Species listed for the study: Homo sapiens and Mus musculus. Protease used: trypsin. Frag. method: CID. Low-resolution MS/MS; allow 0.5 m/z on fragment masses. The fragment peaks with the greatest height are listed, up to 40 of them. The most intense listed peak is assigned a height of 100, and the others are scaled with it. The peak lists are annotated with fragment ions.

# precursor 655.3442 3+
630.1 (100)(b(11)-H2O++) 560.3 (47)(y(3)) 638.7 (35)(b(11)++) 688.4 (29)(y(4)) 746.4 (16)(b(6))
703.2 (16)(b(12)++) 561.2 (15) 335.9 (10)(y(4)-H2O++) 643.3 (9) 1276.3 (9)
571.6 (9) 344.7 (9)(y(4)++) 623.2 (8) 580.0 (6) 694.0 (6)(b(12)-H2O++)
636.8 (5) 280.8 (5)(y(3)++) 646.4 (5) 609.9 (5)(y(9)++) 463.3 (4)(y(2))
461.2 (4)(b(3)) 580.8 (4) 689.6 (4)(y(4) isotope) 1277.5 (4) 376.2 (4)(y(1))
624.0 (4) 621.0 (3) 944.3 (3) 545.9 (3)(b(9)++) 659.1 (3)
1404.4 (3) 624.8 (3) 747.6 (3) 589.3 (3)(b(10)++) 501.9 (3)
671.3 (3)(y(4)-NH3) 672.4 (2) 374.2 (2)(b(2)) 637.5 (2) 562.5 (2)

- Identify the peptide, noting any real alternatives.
  [TMT6plex]-GSSPTSPC[Carbamidomethyl]SSVQPSK[TMT6plex]
Assignment confidence: secure

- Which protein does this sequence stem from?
  Double-stranded RNA-binding protein Staufen homolog 2 (Stau2, Q8CJ67, Mus musculus), residues 484 to 498.